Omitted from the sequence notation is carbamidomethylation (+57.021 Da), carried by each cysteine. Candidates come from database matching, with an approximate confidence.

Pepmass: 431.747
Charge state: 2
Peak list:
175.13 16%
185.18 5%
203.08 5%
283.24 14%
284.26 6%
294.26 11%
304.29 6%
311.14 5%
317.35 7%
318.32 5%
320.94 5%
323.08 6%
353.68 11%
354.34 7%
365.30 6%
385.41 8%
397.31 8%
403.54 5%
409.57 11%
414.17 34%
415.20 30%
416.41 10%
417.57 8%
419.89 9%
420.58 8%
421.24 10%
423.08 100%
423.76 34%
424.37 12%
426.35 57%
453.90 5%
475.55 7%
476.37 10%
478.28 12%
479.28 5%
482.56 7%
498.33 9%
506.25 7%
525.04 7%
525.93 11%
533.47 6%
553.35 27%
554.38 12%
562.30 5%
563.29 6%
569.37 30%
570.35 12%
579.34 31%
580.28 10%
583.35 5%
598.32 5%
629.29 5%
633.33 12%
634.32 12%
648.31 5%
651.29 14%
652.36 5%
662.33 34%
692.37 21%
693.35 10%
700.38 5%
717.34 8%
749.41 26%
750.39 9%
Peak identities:
b4 385.41
precursor-H2O(2+) 423.08
y4 478.28
y4+i 479.28
y5-NH3 562.30
y5 579.34
y5+i 580.28
y6 692.37
y6+i 693.35
y7 749.41
y7+i 750.39
Peptide candidates:
#1 LGLTTETK [near certain]
PTMs: none; Monoisotopic mass: 861.4807 Da; Cleavages seen: 4 of 7; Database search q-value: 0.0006; Protein: Dynein heavy chain 5, axonemal (CGI_10017921, K1PX83); Position in protein: 1205-1212; Organism: Magallana gigas; Stretches of unproven order: T5-K8

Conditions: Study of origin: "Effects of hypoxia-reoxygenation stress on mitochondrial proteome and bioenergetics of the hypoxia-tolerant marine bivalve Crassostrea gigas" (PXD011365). Sampled organism(s): Magallana gigas. Experimental condition: material: gill mitochondria; extract: phosphoprotein-enriched mitochondrial proteins. The proteins underwent trypsin digestion. MS2 resolution: low (0.5 m/z tolerance).